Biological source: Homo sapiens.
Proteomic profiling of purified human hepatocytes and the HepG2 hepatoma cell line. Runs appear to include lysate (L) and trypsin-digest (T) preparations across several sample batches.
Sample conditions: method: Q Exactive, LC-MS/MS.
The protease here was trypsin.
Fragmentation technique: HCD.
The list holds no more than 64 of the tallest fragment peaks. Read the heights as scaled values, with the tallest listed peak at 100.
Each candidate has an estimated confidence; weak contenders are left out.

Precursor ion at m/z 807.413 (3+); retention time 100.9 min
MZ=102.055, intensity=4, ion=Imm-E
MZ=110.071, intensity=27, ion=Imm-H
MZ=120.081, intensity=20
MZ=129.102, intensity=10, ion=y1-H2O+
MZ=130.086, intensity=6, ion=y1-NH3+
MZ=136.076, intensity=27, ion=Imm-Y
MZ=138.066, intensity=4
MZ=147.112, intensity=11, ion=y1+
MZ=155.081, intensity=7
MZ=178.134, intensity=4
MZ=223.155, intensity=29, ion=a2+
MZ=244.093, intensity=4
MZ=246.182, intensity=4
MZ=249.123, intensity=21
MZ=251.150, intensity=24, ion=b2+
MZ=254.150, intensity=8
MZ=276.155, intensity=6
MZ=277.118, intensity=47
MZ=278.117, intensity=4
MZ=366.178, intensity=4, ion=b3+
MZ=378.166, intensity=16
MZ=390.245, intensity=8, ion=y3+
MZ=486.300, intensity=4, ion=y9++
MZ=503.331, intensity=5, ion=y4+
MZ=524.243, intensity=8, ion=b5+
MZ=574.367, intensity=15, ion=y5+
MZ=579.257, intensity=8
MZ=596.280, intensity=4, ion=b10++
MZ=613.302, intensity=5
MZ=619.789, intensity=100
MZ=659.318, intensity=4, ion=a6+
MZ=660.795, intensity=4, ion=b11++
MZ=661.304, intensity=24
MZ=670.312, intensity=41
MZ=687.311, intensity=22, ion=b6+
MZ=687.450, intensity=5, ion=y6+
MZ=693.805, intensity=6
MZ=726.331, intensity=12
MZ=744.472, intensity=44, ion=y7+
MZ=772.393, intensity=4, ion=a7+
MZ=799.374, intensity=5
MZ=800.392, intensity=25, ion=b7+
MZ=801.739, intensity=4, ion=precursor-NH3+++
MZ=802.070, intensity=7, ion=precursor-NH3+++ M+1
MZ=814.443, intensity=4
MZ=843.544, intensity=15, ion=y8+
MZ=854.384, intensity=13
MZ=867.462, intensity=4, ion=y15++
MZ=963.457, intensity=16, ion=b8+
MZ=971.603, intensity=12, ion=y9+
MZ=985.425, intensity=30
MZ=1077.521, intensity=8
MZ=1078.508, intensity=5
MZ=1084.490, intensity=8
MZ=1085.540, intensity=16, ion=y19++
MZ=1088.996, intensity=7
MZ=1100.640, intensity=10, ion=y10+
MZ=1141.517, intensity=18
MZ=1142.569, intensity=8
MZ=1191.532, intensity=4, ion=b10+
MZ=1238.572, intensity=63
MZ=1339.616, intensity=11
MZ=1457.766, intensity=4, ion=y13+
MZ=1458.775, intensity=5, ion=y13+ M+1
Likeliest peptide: HIDSAYLYNNEEQVGLAIRSK
Chance of being right: 0.99
Other possibilities: n/a
Mods: none
Molecular formula: C106H166N30O35
Monoisotopic mass: 2419.2132 Da
Matched intensity: 43%
Protein: Aldo-keto reductase family 1 member C4 (AKR1C4, P17516)
Protein positions: 48-68
Species: Homo sapiens
Observed mass: 2419.217 Da
Residues whose order the peaks leave open: H1-I2, S4-A5, R19-S20